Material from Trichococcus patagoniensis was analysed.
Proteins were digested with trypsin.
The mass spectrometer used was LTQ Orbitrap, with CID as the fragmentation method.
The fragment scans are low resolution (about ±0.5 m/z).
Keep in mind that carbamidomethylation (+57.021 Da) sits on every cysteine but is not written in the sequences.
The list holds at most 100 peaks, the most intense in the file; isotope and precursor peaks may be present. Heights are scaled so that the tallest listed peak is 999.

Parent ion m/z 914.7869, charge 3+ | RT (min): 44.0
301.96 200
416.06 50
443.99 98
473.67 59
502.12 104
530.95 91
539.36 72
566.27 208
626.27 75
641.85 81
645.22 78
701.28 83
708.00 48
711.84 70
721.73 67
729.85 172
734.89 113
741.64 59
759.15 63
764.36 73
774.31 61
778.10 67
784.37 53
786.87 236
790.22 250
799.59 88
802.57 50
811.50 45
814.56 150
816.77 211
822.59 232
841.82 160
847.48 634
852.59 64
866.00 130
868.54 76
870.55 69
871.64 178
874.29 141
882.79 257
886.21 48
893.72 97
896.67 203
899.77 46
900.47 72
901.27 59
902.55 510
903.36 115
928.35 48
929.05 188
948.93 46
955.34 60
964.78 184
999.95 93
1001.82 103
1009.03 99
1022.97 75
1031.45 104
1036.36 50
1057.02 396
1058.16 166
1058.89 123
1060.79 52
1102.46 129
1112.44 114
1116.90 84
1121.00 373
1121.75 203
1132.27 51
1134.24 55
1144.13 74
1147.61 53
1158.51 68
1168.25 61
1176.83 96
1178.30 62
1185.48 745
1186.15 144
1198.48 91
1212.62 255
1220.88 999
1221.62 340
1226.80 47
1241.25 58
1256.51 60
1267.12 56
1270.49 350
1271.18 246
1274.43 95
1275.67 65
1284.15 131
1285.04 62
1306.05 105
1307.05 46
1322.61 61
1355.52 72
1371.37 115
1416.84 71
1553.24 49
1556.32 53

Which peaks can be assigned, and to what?
626.27 (y5), 902.55 (y7), 1031.45 (y8), 701.28 (y11^2), 729.85 (y12^2), 786.87 (y13^2), 871.64 (y15^2), 929.05 (y16^2), 964.78 (y17^2), 999.95 (y18^2), 1057.02 (y19^2), 1121.00 (y20^2), 1185.48 (y21^2), 1220.88 (y22^2), 814.56 (y22^3), 1270.49 (y23^2), 1306.05 (y24^2), 301.96 (b3), 502.12 (b5), 886.21 (b9), 799.59 (b16^2), 1058.89 (b20^2), 1102.46 (b21^2), 847.48 (y23^3 or b17-H2O^2), 903.36 (y7 iso1)

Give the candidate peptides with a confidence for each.
MAVAEQNAADGLLGKEIEYISYDNK - firm

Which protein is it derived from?
Amino acid/amide ABC transporter substrate-binding protein (HAAT family) (C8U37_106109, A0A2T5IMD8), residues 55 to 79.